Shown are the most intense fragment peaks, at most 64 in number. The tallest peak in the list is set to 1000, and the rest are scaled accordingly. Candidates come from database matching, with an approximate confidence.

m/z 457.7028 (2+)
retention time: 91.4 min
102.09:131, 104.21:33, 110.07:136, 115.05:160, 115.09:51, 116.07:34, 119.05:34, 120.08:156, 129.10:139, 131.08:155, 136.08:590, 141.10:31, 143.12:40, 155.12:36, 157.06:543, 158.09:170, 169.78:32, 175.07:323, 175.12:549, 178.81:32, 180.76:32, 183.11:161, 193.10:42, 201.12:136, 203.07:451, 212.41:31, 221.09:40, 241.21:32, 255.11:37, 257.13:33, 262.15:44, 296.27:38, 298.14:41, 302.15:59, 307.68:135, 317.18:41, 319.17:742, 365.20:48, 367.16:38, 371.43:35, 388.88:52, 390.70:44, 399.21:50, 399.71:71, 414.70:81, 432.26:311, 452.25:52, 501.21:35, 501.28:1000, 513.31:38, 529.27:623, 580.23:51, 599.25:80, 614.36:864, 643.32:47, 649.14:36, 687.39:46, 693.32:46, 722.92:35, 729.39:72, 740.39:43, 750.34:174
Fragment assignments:
y1 175.12
y2 262.15
y3 319.17
y4 432.26
y5 599.25
b2 203.07
y1-NH3 158.09
y3-NH3 302.15
y5-H3PO4 501.28
y6-H3PO4 614.36
y6-H3PO4++ 307.68
y7-H3PO4 729.39
y7-H3PO4++ 365.20
b3-H2O 298.14
a2 175.07
Peptide call: SDLS[Phospho]LGSR
Estimated confidence: high, 99%
Molecular formula: C33H60N11O17P | Calculated mass: 913.3906 Da | Cleavages seen: 6 of 7 | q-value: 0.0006 | Organism: Homo sapiens | Observed mass: 913.391 Da

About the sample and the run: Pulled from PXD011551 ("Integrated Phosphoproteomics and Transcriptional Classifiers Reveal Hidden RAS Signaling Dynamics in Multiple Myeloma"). The sample analysed here came from Homo sapiens. Conditions of this sample: health: multiple myeloma; strain: AMO-1; extract: phosphopeptide enrichment (Fe3+-IMAC). Proteins were cut into peptides with trypsin. Tandem mass spectra were obtained on Q Exactive Plus by means of HCD fragmentation.